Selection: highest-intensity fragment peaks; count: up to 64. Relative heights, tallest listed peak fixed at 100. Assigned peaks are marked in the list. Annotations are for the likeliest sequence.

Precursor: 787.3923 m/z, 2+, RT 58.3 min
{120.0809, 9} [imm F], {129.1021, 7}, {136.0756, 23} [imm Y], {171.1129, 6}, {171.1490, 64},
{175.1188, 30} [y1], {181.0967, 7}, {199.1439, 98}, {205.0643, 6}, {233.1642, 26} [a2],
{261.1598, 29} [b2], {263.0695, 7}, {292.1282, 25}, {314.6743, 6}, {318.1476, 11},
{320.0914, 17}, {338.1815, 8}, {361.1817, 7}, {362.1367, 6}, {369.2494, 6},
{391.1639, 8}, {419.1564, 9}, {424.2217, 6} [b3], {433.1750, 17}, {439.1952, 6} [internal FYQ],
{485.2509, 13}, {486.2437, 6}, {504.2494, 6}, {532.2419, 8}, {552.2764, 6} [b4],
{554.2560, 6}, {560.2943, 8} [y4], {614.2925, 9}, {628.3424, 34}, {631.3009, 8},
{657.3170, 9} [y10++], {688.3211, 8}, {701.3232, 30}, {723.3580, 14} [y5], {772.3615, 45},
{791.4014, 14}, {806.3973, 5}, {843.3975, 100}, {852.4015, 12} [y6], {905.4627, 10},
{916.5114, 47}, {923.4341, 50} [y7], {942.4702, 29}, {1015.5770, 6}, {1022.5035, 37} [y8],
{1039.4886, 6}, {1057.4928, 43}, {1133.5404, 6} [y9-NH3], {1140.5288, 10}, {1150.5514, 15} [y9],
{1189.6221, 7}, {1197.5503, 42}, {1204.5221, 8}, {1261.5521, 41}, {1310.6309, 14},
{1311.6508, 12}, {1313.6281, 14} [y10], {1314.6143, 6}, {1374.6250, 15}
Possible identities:
1. IFYQVAEYTFHR (near certain)
Mods: none
Molecular formula: C76H104N18O19
Calculated monoisotopic mass: 1572.7725 Da
Precursor mass error: -1.6 ppm
Intensity explained: 25%
Bonds covered: 8 of 11
Protein: N-acylglucosamine 2-epimerase (RENBP, Q2KIS1)
Taxon: Bos taurus
Observed mass: 1572.770 Da
Another precursor seems to contribute: VVIGM[Oxidation]DVAASEFYR/2 at m/z 786.89, with b2 199.1439, y2 338.1815, b4 369.2494, y3 485.2509, y4 614.2925, y5 701.3232, y6 772.3615, y7 843.3975, y8 942.4702, y9 1057.4928, y10 1204.5221, y11 1261.5521

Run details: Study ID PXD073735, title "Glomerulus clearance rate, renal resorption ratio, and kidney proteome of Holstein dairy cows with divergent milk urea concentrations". The sample was obtained from Bos taurus. Sample conditions: strain: German Holstein; material: kidney cortex and medulla; medium: total mixed ration, 15% crude protein. Digested with trypsin. Note that the instrument was Q Exactive HF.